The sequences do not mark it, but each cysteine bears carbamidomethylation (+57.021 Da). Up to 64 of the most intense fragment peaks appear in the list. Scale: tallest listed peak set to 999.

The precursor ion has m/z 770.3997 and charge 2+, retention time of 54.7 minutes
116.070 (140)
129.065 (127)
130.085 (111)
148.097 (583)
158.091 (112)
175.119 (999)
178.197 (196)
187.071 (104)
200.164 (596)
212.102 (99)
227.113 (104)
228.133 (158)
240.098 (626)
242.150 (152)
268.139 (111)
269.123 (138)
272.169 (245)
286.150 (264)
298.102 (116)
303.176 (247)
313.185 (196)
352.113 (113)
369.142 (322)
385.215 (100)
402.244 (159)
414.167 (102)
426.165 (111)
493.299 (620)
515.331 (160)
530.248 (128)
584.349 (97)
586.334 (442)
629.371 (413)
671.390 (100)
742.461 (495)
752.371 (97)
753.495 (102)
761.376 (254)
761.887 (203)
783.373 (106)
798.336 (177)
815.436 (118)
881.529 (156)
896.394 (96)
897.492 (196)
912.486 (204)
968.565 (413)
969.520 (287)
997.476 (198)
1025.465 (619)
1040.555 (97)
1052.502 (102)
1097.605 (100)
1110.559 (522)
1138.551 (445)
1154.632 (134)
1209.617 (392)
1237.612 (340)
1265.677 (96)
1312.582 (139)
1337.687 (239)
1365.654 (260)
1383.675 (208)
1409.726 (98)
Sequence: [Gln->pyro-Glu]-QQEGESRLNLVQR (confidence 99%)
Chemical formula: C63H106N22O23; Calculated mass: 1538.7801 Da; Precursor mass error: +3.1 ppm; Matched intensity: 64%; Observed mass: 1538.785 Da
Ions assigned:
- y1-NH3, 158.091
- y1, 175.119
- int(EG), 187.071
- a2, 212.102
- int(LN), 228.133
- b2, 240.098
- y2-NH3, 286.150
- y2, 303.176
- b3-NH3, 352.113
- b3, 369.142
- y3-NH3, 385.215
- y3, 402.244
- b4, 426.165
- y8^2, 493.299
- y4, 515.331
- y10^2, 586.334
- y5, 629.371
- y6, 742.461
- precursor-NH3^2, 761.887
- b7, 798.336
- y7-NH3, 881.529
- y8-NH3, 968.565
- a9, 997.476
- b9, 1025.465
- y9-NH3, 1097.605
- a10, 1110.559
- b10, 1138.551
- y10-NH3, 1154.632
- a11, 1209.617
- b11, 1237.612
- a12, 1337.687
- b12, 1365.654

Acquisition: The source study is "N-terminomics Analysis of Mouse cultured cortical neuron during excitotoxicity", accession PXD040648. The specimen is from Mus musculus. Experimental condition: strain: C57BL/6; material: primary cortical neurons (embryonic, 7 days in vitro); medium: neurobasal medium with B27; extract: N-terminal peptide enrichment (TAILS); fraction: fraction 1. Enzyme: trypsin. The fragmentation method was HCD, and the measurements were made on LTQ Orbitrap.